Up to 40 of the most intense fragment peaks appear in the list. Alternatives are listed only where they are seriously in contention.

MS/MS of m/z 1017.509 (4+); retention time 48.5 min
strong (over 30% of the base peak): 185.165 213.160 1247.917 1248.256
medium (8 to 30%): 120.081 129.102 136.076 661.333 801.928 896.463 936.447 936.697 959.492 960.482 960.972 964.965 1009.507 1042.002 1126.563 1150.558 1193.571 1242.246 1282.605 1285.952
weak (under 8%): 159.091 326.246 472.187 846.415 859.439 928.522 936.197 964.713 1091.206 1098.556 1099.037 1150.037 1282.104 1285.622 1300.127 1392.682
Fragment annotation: 1248.256: y34^3+ isotope | 213.160: b2 | 185.165: a2 | 1247.917: y34^3+ | 936.697: y34^4+ 2nd isotope | 1193.571: y22^2+ | 1285.952: y35^3+ isotope | 936.447: y34^4+ isotope | 1042.002: y19^2+ | 661.333: y6 | 960.482: y18^2+ | 129.102: y1-18 | 120.081: F immonium | 959.492: y9 | 801.928: y15^2+ | 136.076: Y immonium | 846.415: y8 | 859.439: y16^2+ | 472.187: PMNE internal | 326.246: b3 | 159.091: W immonium | 1392.682: y25^2+ | 1150.037: y21^2+ | 1285.622: y35^3+ | 1098.556: b10 | 936.197: y34^4+
Candidate sequences: {"LVIPMNEGPFGKWVISCIYSDDGGKSWKLGQPTANMK": "fairly confident"}
Modifications: none
Theoretical neutral mass: 4066.0155 Da
Share of listed intensity explained: 79%
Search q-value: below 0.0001
Protein: exo-alpha-sialidase (Amuc_0625, B2UPI5)
Precursor neutral mass: 4066.007 Da

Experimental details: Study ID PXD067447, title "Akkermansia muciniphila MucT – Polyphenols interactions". The sample derives from Akkermansia muciniphila ATCC BAA-835. Sample conditions: strain: MucT (ATCC BAA-835); material: cells; medium: basal medium; treatment: vehicle control; time: 21 h. The peptides result from digestion with trypsin. These are HCD spectra acquired on Orbitrap Exploris 480.